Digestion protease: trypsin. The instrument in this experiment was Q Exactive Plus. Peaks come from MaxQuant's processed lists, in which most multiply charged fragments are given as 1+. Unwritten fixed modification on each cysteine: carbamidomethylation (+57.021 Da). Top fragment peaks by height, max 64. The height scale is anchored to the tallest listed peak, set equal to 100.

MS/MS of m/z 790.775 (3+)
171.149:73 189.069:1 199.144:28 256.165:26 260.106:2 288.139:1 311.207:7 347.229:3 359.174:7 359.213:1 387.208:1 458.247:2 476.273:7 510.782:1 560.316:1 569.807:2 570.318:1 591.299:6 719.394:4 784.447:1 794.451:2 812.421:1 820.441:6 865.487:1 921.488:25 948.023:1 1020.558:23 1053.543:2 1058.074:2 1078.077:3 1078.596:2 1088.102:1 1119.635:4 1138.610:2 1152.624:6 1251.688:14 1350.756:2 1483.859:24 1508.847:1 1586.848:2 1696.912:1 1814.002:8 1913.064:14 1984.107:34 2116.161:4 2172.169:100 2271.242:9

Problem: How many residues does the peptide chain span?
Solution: Peptide length = 22 residues.

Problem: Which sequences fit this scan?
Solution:
  VVGMAVARPEQLVVTTKDESIK: 99%

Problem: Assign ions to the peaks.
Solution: 171.149 -> a(2), 189.069 -> GM internal, 199.144 -> b(2), 256.165 -> b(3), 260.106 -> GMA internal, 288.139 -> VGM internal, 347.229 -> y(3), 359.174 -> VGMA internal, 359.213 -> a(4), 387.208 -> b(4), 458.247 -> b(5), 476.273 -> y(4), 510.782 -> y(9)²⁺, 560.316 -> y(10)²⁺, 569.807 -> b(11)²⁺, 591.299 -> y(5), 719.394 -> y(6), 784.447 -> b(8), 820.441 -> y(7), 921.488 -> y(8), 948.023 -> b(18)²⁺, 1020.558 -> y(9), 1058.074 -> y(19)²⁺, 1078.077 -> y(20)-NH3²⁺, 1119.635 -> y(10), 1138.610 -> b(11), 1251.688 -> b(12), 1350.756 -> b(13), 1814.002 -> y(16), 1913.064 -> y(17), 1984.107 -> y(18), 2172.169 -> y(20), 2271.242 -> y(21)

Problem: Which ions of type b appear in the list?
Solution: b2, b3, b4, b5, b8, b11, b12, b13 and b18.

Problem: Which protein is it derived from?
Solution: Anthranilate phosphoribosyltransferase (trpD, A0A060HDD1), residues 262 to 283.